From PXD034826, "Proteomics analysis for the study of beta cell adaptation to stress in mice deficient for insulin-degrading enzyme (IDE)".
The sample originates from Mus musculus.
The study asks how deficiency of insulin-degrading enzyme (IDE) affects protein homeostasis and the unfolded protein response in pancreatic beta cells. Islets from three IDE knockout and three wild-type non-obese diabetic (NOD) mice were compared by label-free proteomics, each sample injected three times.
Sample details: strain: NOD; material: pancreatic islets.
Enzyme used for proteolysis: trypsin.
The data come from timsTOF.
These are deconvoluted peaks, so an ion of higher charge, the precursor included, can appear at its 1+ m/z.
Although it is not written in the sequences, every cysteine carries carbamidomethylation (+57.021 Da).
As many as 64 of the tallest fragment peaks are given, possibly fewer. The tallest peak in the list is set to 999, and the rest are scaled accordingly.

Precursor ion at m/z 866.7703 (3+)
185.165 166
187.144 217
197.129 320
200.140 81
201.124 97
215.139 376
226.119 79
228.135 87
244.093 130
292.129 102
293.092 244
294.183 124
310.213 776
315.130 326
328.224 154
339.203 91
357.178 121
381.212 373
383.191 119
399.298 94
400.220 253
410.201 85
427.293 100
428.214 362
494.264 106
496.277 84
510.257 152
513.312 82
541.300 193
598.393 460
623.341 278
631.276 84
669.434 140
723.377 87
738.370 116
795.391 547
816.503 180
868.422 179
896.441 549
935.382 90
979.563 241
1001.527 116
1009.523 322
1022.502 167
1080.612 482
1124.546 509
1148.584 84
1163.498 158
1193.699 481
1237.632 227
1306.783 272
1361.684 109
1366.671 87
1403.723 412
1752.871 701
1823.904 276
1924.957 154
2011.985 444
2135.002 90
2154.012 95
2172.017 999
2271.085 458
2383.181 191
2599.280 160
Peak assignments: nothing assigned
Putative peptide: unidentified